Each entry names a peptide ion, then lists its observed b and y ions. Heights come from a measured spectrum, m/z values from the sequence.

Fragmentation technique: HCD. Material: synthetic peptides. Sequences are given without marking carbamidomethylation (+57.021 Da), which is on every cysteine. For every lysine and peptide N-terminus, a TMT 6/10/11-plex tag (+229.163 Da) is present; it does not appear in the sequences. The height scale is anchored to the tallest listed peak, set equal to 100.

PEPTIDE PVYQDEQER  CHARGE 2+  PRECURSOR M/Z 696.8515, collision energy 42
(175.119 98) "y1",
(304.162 13) "y2",
(327.223 6) "b1",
(426.291 80) "b2",
(432.220 43) "y3",
(561.263 100) "y4",
(589.355 40) "b3",
(676.290 13) "y5",
(717.413 20) "b4",
(804.348 9) "y6",
(832.440 52) "b5",
(961.483 17) "b6",
(967.412 20) "y7",
(1066.480 9) "y8",
(1089.541 5) "b7"

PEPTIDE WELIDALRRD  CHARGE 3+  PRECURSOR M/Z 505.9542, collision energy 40
(223.627 1) "y3^2+",
(280.169 2) "y4^2+",
(290.146 6) "y2",
(315.688 100) "y5^2+",
(373.201 3) "y6^2+",
(416.250 16) "b1",
(429.743 1) "y7^2+",
(486.285 10) "y8^2+",
(545.292 86) "b2",
(550.807 6) "y9^2+",
(613.858 4) "b8^2+",
(630.368 17) "y5",
(658.376 46) "b3",
(745.395 2) "y6",
(771.460 5) "b4",
(858.479 2) "y7",
(886.487 23) "b5",
(957.524 1) "b6"

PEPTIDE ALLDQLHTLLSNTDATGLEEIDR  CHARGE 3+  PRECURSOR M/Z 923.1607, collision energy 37
(175.119 39) "y1",
(290.146 4) "y2",
(301.207 9) "b1",
(403.230 10) "y3",
(414.291 12) "b2",
(510.806 66) "b7^2+",
(527.375 15) "b3",
(532.273 13) "y4",
(561.329 91) "b8^2+",
(617.871 21) "b9^2+",
(642.402 54) "b4",
(661.315 6) "y5",
(674.414 14) "b10^2+",
(717.930 3) "b11^2+",
(770.461 83) "b5",
(774.399 3) "y6",
(774.951 4) "b12^2+",
(825.475 2) "b13^2+",
(831.421 15) "y7",
(882.988 5) "b14^2+",
(883.545 100) "b6",
(918.507 2) "b15^2+",
(932.468 13) "y8",
(942.969 2) "y17^2+",
(1003.505 45) "y9",
(1020.604 5) "b7",
(1118.532 15) "y10",
(1121.652 2) "b8",
(1219.580 13) "y11",
(1333.623 17) "y12",
(1420.655 45) "y13",
(1533.739 23) "y14",
(1646.823 11) "y15",
(1747.871 8) "y16",
(1884.930 1) "y17"

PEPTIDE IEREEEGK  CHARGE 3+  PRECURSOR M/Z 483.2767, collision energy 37
(314.703 24) "b3^2+",
(343.254 25) "b1",
(376.276 22) "y1",
(379.224 15) "b4^2+",
(433.297 100) "y2",
(443.745 19) "b5^2+",
(472.297 33) "b2",
(488.767 24) "y6^2+",
(508.267 18) "b6^2+",
(536.777 10) "b7^2+",
(553.288 12) "y7^2+",
(562.340 46) "y3",
(691.382 19) "y4",
(820.425 19) "y5"

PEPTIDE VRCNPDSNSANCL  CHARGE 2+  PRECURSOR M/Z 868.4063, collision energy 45
(132.102 2) "y1",
(292.133 23) "y2",
(329.239 29) "b1",
(485.340 14) "b2",
(486.250 100) "b6^2+",
(529.766 16) "b7^2+",
(586.788 30) "b8^2+",
(630.304 14) "b9^2+",
(645.370 10) "b3",
(759.413 20) "b4",
(856.466 6) "b5",
(971.493 34) "b6",
(1058.525 8) "b7",
(1172.568 6) "b8",
(1259.600 5) "b9"

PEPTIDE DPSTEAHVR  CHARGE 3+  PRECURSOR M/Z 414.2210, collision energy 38
(175.119 29) "y1",
(206.127 23) "y3^2+",
(241.645 8) "y4^2+",
(274.187 24) "y2",
(345.197 100) "b1",
(411.246 25) "y3",
(442.250 15) "b2",
(482.283 38) "y4",
(529.282 23) "b3",
(611.326 18) "y5",
(630.330 8) "b4",
(712.374 9) "y6",
(759.372 7) "b5",
(799.406 4) "y7",
(830.409 2) "b6"